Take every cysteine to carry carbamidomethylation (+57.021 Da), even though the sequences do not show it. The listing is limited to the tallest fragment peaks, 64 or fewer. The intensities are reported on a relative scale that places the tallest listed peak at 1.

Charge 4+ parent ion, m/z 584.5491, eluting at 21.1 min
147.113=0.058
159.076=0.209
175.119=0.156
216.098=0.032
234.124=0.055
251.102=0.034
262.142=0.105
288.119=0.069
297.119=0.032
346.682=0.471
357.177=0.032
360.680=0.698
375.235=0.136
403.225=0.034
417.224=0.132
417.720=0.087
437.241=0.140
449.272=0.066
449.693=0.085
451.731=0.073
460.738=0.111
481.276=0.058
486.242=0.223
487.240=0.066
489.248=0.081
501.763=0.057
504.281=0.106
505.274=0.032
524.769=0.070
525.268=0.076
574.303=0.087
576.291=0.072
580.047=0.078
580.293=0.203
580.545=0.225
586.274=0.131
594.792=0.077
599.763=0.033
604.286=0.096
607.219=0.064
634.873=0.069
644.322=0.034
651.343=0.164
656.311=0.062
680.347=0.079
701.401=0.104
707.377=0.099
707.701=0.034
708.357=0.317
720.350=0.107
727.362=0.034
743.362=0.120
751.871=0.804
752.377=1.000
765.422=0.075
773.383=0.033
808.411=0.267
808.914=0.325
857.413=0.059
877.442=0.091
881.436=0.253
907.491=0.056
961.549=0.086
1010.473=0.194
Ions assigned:
175.119,y1 +R
604.286,y5
437.241,y7^2+ +IR
501.763,y8^2+ +E
594.792,y10^2+ +GE
644.322,y11^2+ +V
708.357,y13^2+ +GA
751.871,y14^2+ +S
808.411,y15^2+ +L
486.242,b5
720.350,b7 +PH
360.680,b7^2+
417.224,b8^2+ +L
460.738,b9^2+ +S
489.248,b10^2+ +G
524.769,b11^2+ +A
574.303,b12^2+ +V
586.274,y5-H2O
743.362,y6-NH3
451.731,b9-H2O^2+
580.047,precursor-H2O^4+
580.293,precursor-NH3^4+
216.098,int SQ
357.177,int AVGE
525.268,b11^2+ isotope
580.545,precursor-NH3^4+ isotope
752.377,y14^2+ isotope
808.914,y15^2+ isotope
Best candidate: RSQGGPHLSGAVGEEIRPSMNR (near certain)
Mods: none
Calculated mass: 2334.1611 Da
Matched intensity: 63%
Bond coverage: 11 of 21
Protein's organism: Homo sapiens

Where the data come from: Taxonomy: Homo sapiens. Virotrap traps protein complexes inside HIV-1 GAG-based virus-like particles released from HEK293T cells, avoiding cell lysis. Particles were purified and analysed by LC-MS/MS for several GAG-bait fusions (A20 with and without TNF, FADD, MYD88, NEMO, RNF41, TANK) against 19 unrelated control experiments. Small-molecule targets were also trapped using a GAG-eDHFR bait with methotrexate-linked simvastatin, tamoxifen or reversine versus DMSO. The sample: strain: HEK293T; material: virus-like particles; genotype: GAG-unrelated bait (control). Digestion of the proteins employed trypsin. The data were collected using HCD fragmentation.